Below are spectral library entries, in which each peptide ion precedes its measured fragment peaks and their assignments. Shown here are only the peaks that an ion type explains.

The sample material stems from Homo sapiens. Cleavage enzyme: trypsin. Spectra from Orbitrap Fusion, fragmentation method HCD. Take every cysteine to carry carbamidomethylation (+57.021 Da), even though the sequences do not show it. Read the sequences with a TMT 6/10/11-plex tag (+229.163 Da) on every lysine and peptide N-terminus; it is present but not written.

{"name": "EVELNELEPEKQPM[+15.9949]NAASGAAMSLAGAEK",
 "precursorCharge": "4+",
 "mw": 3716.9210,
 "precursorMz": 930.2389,
 "peakList": [[216.097,7,"ASG internal"],[230.169,48,"whole tag"],[244.092,8,"NE internal"],[331.218,7,"a1"],[359.212,8,"b1"],[376.275,48,"y1"],[430.177,7,"PM[+15.9949]NA internal"],[458.281,8,"b2"],[505.317,33,"y2"],[576.356,23,"y3"],[587.323,22,"b3"],[633.376,100,"y4"],[700.402,17,"b4"],[704.414,71,"y5"],[712.418,8,"PEKQ internal"],[814.447,23,"b5"],[817.504,17,"y6"],[884.994,21,"b11^2"],[904.538,20,"y7"],[915.499,6,"a6"],[940.014,6,"b12-H2O^2"],[940.508,8,"b12-NH3^2"],[943.493,46,"b6"],[949.016,51,"b12^2"],[1035.570,10,"y8"],[1056.569,19,"b7"],[1163.605,8,"b16^2"],[1167.609,7,"b8-H2O"],[1185.617,48,"b8"],[1199.109,6,"b17^2"],[1234.653,7,"y11"],[1306.650,8,"b20^2"]]}
Confidence in the match: confident

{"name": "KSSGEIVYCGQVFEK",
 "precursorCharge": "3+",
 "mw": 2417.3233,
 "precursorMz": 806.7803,
 "peakList": [[120.081,4,"Imm-F"],[133.042,7,"Imm-C(cam)"],[136.075,16,"Imm-Y"],[186.086,5,"GQ internal"],[218.059,3,"CG internal"],[230.169,26,"whole tag"],[324.099,5,"YC internal"],[346.116,11,"CGQ internal"],[376.274,28,"y1"],[409.762,4,"b4^2"],[474.280,100,"b5^2"],[487.305,3,"y2-H2O"],[505.317,26,"y2"],[530.822,64,"b6^2"],[580.356,57,"b7^2"],[587.425,5,"b1"],[652.385,51,"y3"],[661.888,16,"b8^2"],[741.902,5,"b9^2"],[751.453,23,"y4"],[770.411,6,"b10^2"],[834.444,7,"b11^2"],[862.485,4,"y5-NH3"],[879.511,4,"y5"],[936.533,20,"y6"],[947.553,31,"b5"],[1032.636,6,"a6"],[1060.638,24,"b6"],[1079.540,2,"y7-NH3"],[1096.563,15,"y7"],[1131.705,4,"a7"],[1159.703,16,"b7"],[1259.628,12,"y8"],[1294.769,2,"a8"],[1322.772,8,"b8"],[1358.694,3,"y9"],[1539.818,3,"b10"]]}
Confidence in the match: confident

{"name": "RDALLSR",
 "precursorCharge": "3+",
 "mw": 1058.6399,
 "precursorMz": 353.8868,
 "peakList": [[158.092,25,"y1-NH3"],[175.119,100,"y1"],[193.639,11,"b1^2"],[230.170,59,"whole tag"],[245.124,15,"y2-NH3"],[251.152,52,"b2^2"],[262.150,37,"y2"],[286.672,8,"b3^2"],[337.689,9,"y6^2"],[343.212,12,"b4^2"],[358.207,9,"y3-NH3"],[375.234,55,"y3"],[399.759,6,"b5^2"],[434.261,6,"b6-H2O^2"],[484.270,36,"b2-NH3"],[488.317,15,"y4"],[555.305,36,"b3-NH3"],[559.353,14,"y5"],[668.395,15,"b4-NH3"],[674.377,12,"y6"],[685.427,7,"b4"]]}
Confidence in the match: confident

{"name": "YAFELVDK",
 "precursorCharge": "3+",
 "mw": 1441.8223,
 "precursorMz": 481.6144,
 "peakList": [[120.080,100,"Imm-F"],[136.075,1,"Imm-Y"],[230.169,13,"whole tag"],[365.237,1,"a1"],[376.275,12,"y1"],[393.233,3,"b1"],[436.274,2,"a2"],[464.269,8,"b2"],[491.301,15,"y2"],[583.340,2,"a3"],[590.368,5,"y3"],[611.337,8,"b3"],[712.385,4,"a4"],[740.379,16,"b4"],[853.462,2,"b5"]]}
Confidence in the match: confident

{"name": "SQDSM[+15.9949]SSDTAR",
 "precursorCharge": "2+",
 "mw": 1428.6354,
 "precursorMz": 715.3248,
 "peakList": [[158.092,7,"y1-NH3"],[175.119,29,"y1"],[229.129,5,"y2-NH3"],[230.170,23,"whole tag"],[246.156,5,"y2"],[289.207,6,"a1"],[317.201,9,"b1"],[330.176,5,"y3-NH3"],[347.203,39,"y3"],[417.265,6,"a2"],[445.261,5,"b2"],[462.232,3,"y4"],[532.293,3,"a3"],[549.262,7,"y5"],[560.287,24,"b3"],[619.328,7,"a4"],[629.311,2,"b4-H2O"],[636.291,6,"y6"],[647.320,8,"b4"],[683.325,100,"prec-CH4SO^2"],[706.312,2,"prec-H2O^2"],[719.330,2,"y7-CH4SO"],[730.358,5,"b5-CH4SO"],[806.362,20,"y8-CH4SO"],[817.388,4,"b6-CH4SO"],[921.395,4,"y9-CH4SO"],[1019.447,21,"b8-CH4SO"],[1049.446,5,"y10-CH4SO"],[1083.438,2,"b8"],[1120.487,4,"b9-CH4SO"]]}
Confidence in the match: confident